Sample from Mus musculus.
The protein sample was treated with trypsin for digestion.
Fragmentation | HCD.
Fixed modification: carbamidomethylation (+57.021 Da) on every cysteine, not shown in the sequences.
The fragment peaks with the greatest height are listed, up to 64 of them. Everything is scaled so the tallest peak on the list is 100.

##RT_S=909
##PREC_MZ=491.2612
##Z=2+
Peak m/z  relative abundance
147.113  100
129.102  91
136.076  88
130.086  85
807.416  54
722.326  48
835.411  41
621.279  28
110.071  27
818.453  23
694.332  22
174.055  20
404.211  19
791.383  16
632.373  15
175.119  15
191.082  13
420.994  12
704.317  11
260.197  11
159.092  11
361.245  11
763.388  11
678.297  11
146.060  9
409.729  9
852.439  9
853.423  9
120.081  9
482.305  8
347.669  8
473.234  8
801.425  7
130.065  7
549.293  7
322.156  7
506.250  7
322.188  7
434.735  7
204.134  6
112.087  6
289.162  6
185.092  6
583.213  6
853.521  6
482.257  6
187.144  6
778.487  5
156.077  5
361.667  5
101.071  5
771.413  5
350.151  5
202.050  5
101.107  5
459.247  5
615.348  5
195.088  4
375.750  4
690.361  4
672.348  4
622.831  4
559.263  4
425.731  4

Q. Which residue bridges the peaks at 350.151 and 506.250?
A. Peak-to-peak difference 156.099; matches arginine (R), residue mass 156.101.

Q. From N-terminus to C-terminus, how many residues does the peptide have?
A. Its length is 7 residues.

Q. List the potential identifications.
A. YWRDTLK, 99%

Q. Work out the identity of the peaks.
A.
imm(K)	101.107
imm(R-NH3)	112.087
y_1-H2O	129.102
y_1-NH3	130.086
imm(Y)	136.076
y_1	147.113
imm(W)	159.092
y_2	260.197
a_2	322.156
b_2	350.151
y_3	361.245
b_5++	361.667
y_6++	409.729
y_4-NH3	459.247
parent-H2O++	482.257
b_3	506.250
internal WRDT	559.263
y_5-NH3	615.348
b_4	621.279
y_5	632.373
a_5	694.332
b_5-H2O	704.317
b_5	722.326
y_6-NH3	801.425
a_6	807.416
y_6	818.453
b_6	835.411

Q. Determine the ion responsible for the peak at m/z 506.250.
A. Identity of m/z 506.250: b_3 - the first 3 residues (YWR), charge 1+.

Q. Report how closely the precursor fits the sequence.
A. Referenced to the computed m/z of 491.2613, the error is -0.1 ppm.

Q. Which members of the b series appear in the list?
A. b2, b3, b4, b5 and b6.

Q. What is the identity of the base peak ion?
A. The m/z 147.113 peak is y_1, meaning the last residue (K), charge 1+.